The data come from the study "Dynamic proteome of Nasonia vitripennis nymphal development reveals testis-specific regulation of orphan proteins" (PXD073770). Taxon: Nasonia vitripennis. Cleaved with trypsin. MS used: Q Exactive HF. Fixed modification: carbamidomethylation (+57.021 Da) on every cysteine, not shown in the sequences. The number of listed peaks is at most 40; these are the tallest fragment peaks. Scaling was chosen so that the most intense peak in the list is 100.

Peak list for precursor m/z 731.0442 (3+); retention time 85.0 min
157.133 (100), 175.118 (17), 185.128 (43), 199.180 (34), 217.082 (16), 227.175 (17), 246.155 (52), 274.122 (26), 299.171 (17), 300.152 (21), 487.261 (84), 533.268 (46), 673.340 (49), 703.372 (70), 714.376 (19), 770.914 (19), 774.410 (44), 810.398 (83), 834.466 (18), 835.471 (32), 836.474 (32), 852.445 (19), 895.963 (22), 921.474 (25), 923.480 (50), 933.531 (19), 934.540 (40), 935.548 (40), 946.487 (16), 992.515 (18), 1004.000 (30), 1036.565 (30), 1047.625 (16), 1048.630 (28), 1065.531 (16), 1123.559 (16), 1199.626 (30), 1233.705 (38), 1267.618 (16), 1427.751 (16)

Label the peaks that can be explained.
175.118 -> y1 +R | 487.261 -> y5 | 673.340 -> y6 +W | 810.398 -> y7 +H | 923.480 -> y8 +I | 1036.565 -> y9 +L | 1199.626 -> y10 +Y | 1427.751 -> y12 +DL | 714.376 -> y12 2+ | 770.914 -> y13 2+ +L | 852.445 -> y14 2+ +Y | 895.963 -> y15 2+ +S | 946.487 -> y16 2+ +T | 1004.000 -> y17 2+ +D | 185.128 -> b2 +AL | 300.152 -> b3 +D | 157.133 -> a2 | 199.180 -> internal LI-CO | 217.082 -> internal DT | 227.175 -> internal LI

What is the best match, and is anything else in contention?
ALDTSYLDLYLIHWPGASR
Confidence in the match: secure
Probable second peptide in the scan: ICLLDDHVVMAFAGLTADAR, charge 3, m/z 730.04; its peaks: 246.155 -> y2 | 274.122 -> b2 | 533.268 -> y5 | 703.372 -> y7 | 774.410 -> y8 | 921.474 -> y9 | 992.515 -> y10 | 1065.531 -> b9 | 1123.559 -> y11 | 1267.618 -> b11